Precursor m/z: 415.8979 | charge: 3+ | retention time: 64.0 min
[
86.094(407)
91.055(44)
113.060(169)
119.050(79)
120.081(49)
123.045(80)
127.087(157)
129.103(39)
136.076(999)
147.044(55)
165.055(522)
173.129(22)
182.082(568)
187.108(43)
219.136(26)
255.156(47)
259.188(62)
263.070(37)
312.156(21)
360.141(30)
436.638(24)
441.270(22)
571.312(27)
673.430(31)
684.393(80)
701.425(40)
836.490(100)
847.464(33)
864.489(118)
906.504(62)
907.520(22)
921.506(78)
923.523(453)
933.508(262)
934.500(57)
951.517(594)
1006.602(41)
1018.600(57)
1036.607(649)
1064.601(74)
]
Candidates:
1. RQRFLYSLY	99%
Elemental formula: C59H88N16O14; Monoisotopic mass: 1244.6666 Da; Intensity explained: 73%; Backbone bonds with an ion: 5 of 8; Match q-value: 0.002; Species: Homo sapiens; Residues whose order the peaks leave open: R1-R3, F4-L5
Fragment matches: 136.076: Y immonium; 1036.607: a8; 951.517: b7; 182.082: y1; 923.523: a7; 86.094: L/I immonium; 933.508: b7-18; 864.489: b6; 836.490: a6; 684.393: b5-17; 1064.601: b8; 934.500: b7-17; 120.081: F immonium; 701.425: b5; 847.464: b6-17; 673.430: a5; 571.312: b4-17; 441.270: b3

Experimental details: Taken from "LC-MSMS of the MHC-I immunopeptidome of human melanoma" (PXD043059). The analysed material came from Homo sapiens. Conditions of this sample: extract: MHC class I immunoprecipitated peptides. Data were acquired on peptides that had not been treated with a protease. Spectra were acquired on orbitrap.